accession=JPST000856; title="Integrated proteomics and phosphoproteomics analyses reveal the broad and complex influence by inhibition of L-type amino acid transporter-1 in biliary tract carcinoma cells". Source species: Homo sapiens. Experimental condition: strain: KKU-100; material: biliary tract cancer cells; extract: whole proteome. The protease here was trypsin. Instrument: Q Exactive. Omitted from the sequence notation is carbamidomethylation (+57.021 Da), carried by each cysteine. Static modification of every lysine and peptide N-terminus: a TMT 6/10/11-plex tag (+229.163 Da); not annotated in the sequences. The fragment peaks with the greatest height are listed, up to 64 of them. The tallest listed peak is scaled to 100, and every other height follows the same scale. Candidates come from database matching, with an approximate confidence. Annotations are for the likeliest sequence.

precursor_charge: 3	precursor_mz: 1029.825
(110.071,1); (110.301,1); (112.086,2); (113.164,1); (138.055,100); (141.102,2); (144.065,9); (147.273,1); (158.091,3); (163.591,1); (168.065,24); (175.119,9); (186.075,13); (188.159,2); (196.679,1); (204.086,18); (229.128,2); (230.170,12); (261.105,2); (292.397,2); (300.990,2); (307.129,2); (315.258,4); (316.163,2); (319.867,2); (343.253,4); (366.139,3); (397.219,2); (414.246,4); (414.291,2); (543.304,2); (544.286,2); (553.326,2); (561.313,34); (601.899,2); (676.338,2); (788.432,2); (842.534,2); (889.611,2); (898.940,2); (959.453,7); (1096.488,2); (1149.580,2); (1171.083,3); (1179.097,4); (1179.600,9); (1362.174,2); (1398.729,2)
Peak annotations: y1 +R 175.119 | y4 +PAA 414.246 | y5 +F 561.313 | y6 +D 676.338 | y9 +PGE 959.453 | b1 +L 343.253 | b2 +A 414.291 | b6 788.432 | b11 1398.729 | b15^2 898.940 | y1-NH3 158.091 | y2-NH3 229.128 | y4-NH3 397.219 | y5-NH3 544.286 | a1 315.258 | HexNAc fragment oxonium 138.055 | HexNAc fragment oxonium 144.065 | HexNAc-2H2O oxonium 168.065 | HexNAc-H2O oxonium 186.075 | HexNAc oxonium 204.086 | HexHexNAc oxonium 366.139 | Y0^2 1179.097 | internal FPA 316.163 | Imm-R-NH3 112.086 | tag ion 230.170 | Y0^2+i 1179.600
Best candidate: LAGTESPVREEPGEDFPAAR and O-linked sugar of composition HexNAc2Hex2 (+730.264 Da), position not fixed by the fragments (prob. 90%)
Observed mass: 3086.453 Da